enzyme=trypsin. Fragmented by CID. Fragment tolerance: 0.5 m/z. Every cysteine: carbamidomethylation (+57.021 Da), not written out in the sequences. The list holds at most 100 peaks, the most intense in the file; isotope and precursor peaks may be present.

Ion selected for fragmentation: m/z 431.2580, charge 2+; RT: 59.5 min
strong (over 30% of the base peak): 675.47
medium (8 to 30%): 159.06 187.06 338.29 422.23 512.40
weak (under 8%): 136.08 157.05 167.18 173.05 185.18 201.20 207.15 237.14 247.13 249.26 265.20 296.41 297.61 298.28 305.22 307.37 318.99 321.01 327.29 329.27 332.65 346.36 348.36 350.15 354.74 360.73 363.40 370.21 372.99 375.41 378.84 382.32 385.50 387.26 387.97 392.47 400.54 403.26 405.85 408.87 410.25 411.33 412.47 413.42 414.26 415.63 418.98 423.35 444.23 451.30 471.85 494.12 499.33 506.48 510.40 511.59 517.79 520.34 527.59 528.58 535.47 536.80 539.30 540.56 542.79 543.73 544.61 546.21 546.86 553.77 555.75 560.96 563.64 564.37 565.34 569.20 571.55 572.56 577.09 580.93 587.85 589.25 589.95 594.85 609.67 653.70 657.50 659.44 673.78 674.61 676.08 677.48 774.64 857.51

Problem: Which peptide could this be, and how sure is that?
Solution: SVYTIIR[+10.0083] - 99%

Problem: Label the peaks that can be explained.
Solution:
159.06 a2
187.06 b2
298.28 y2
338.29 y5^2
350.15 b3
411.33 y3
412.47 y3 13C
422.23 prec-H2O^2
512.40 y4
546.21 b5-H2O
657.50 y5-H2O
675.47 y5

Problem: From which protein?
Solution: Small ribosomal subunit protein uS10 (rpsJ, A6QJ93), residues 47 to 53.

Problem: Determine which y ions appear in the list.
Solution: y2, y3, y4 and y5.